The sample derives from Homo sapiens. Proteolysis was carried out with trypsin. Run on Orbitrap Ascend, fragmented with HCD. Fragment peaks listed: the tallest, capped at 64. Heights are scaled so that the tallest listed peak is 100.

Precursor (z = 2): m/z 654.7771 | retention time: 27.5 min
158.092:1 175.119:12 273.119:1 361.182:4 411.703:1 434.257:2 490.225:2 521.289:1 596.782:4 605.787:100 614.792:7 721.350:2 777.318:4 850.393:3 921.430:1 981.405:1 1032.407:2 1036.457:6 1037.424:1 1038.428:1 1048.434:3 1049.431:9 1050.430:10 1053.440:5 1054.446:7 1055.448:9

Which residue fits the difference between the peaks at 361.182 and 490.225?
A residue mass of 129.043, that of glutamate (E), matches the observed gap of 129.043.

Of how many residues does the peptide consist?
Number of residues: 8.

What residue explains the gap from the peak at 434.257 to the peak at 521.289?
With a residue mass of 87.032, serine (S) matches the gap of 87.032.

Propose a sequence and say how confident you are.
[+304.2071]-ESMS[+79.9663]EADR, probability 95%

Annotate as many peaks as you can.
175.119 y1, 361.182 y3, 490.225 y4, 434.257 b1, 521.289 b2, 158.092 y1-17, 273.119 y2-17, 777.318 y7-98, 721.350 b4-98, 850.393 b5-98, 921.430 b6-98, 1036.457 b7-98, 605.787 p-98^2+